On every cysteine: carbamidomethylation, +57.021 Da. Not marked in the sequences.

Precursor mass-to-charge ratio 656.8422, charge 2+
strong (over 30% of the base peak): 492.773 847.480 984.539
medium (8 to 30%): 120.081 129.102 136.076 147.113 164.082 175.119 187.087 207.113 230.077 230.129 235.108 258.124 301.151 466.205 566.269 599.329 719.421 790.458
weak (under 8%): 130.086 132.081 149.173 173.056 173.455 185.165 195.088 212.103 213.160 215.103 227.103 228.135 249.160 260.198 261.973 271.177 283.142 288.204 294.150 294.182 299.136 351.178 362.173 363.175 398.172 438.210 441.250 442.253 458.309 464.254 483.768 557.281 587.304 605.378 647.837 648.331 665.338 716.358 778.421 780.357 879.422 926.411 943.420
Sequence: N[+0.9840]GGVHGANFAVLR
Estimated confidence: high, 99%
Elemental formula: C57H89N19O17; Calculated monoisotopic mass: 1311.6684 Da; Intensity explained: 56%; Bonds covered: 12 of 12; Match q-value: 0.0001; Taxon: Fusobacterium nucleatum; Precursor neutral mass: 1311.670 Da; Order not shown by the fragments: none
Marked peaks: 120.081 F immonium | 173.056 b2 | 175.119 y1 | 185.165 internal VL-CO | 195.088 internal HG | 213.160 internal VL | 230.077 b3 | 271.177 y2-NH3 | 288.204 y2 | 351.178 internal GGVH | 438.210 a5 | 458.309 y4 | 466.205 b5 | 492.773 y9++ | 599.329 y12++ | 605.378 y5 | 647.837 prec-H2O++ | 648.331 prec-NH3++ | 719.421 y6 | 790.458 y7 | 847.480 y8 | 926.411 b10 | 984.539 y9

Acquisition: The sample comes from Fusobacterium nucleatum subsp. nucleatum ATCC 23726. Sample details: strain: ATCC 23726; material: cells; genome: NZ_CP028109.1. Proteolysis: trypsin. Peptides were fragmented with HCD and the spectra were recorded on Orbitrap Fusion.